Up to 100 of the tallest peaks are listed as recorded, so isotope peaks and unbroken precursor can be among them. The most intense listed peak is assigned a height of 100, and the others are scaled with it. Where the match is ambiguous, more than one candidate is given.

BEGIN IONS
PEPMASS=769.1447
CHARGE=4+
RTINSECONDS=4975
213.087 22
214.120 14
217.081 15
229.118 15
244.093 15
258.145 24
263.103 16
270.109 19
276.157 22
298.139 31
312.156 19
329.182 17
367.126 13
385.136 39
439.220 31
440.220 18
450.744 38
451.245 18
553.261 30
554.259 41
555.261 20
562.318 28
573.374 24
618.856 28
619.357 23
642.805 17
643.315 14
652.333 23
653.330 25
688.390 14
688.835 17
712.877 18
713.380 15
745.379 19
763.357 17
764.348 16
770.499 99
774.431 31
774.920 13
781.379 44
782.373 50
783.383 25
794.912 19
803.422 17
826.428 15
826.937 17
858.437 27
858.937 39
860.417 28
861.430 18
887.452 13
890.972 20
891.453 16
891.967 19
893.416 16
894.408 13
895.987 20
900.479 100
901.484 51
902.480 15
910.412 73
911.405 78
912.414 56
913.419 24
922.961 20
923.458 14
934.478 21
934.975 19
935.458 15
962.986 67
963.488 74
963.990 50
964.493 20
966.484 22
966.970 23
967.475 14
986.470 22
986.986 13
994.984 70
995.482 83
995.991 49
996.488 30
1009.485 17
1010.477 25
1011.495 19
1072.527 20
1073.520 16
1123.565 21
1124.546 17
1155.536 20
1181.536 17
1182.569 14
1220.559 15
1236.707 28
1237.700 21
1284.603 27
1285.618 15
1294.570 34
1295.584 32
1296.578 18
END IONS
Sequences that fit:
  SIQAK(cam)GIRPDIPVDQNPDGDPDDALITR (prob. 35%)
Neutral mass: 3072.550 Da
Identified fragments: 900.479 is y8; 910.412 is y17-H2O++; 901.484 is y8 isotope; 554.259 is int. PVDQN; 385.136 is int. PDGD; 450.744 is y8++; 774.431 is b14++; 562.318 is b10++; 618.856 is b11++; 1236.707 is b11; 1284.603 is y12; 573.374 is y5; 619.357 is b11++ isotope; 966.970 is y18-H2O++; 1237.700 is b11 isotope; 1072.527 is y10; 555.261 is int. PVDQN isotope; 312.156 is b3-NH3; 270.109 is int. PDG; 451.245 is y8++ isotope; 329.182 is b3; 642.805 is y12++; 803.422 is y7; 902.480 is y8 2nd isotope; 967.475 is y18-H2O++ isotope; 688.390 is y6

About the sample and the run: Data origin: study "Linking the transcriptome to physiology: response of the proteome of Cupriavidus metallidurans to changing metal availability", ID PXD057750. The sample comes from Cupriavidus metallidurans CH34. Conditions of this sample: medium: Tris-buffered mineral salt medium with sodium gluconate. The digest was prepared with trypsin. Setup: Orbitrap Exploris 480, HCD.